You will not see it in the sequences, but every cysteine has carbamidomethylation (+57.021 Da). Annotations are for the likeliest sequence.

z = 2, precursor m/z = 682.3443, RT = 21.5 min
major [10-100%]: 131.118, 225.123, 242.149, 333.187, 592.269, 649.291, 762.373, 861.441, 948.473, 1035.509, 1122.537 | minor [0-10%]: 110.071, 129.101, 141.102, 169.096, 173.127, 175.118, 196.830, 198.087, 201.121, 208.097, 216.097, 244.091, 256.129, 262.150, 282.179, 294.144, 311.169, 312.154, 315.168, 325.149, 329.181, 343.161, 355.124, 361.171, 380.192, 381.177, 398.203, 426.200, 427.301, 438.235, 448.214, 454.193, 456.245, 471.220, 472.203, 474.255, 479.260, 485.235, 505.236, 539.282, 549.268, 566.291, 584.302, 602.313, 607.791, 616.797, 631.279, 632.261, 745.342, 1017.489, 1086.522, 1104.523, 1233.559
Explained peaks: 175.118: y1+ +R | 262.150: y2+ +S | 333.187: y3+ +A | 448.214: y4+ +D | 505.236: y5+ +G | 592.269: y6+ +S | 649.291: y7+ +G | 325.149: y7++ | 762.373: y8+ +L | 861.441: y9+ +V | 948.473: y10+ +S | 1035.509: y11+ +S | 1122.537: y12+ +S | 242.149: b2+ +LQ | 329.181: b3+ +S | 602.313: b6+ +SSV | 631.279: y7-H2O+ | 632.261: y7-NH3+ | 745.342: y8-NH3+ | 1017.489: y11-H2O+ | 1104.523: y12-H2O+ | 1233.559: y13-NH3+ | 616.797: y13-H2O++ | 225.123: b2-NH3+ | 311.169: b3-H2O+ | 312.154: b3-NH3+ | 398.203: b4-H2O+ | 485.235: b5-H2O+ | 584.302: b6-H2O+ | 198.087: int. QS-H2O | 216.097: int. QS | 244.091: int. GDA | 315.168: int. LGSG | 361.171: int. SSSV
Rank 1: LQSSSVLGSGDASR
Estimated confidence: confident
Mods: none
Molecular formula: C54H94N18O23
Error: +0.1 ppm
Share of listed intensity explained: 84%
Bonds covered: 12 of 13
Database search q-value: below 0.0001
Source protein: Protein transport protein BOS1 (SMACR_05632, A0A8S8ZN08)
Neutral mass: 1362.674 Da
Residues whose order the peaks leave open: L1-Q2

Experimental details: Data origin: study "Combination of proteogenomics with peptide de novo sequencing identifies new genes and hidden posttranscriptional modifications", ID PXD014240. The sample analysed here came from Sordaria macrospora. The sample: strain: R19027 (wild type); genotype: wild type; genome: PRJNA391581; material: mycelium; time: 7 days; medium: BMM liquid medium; method: trypsin digestion, pH 8. Digestion was done with trypsin.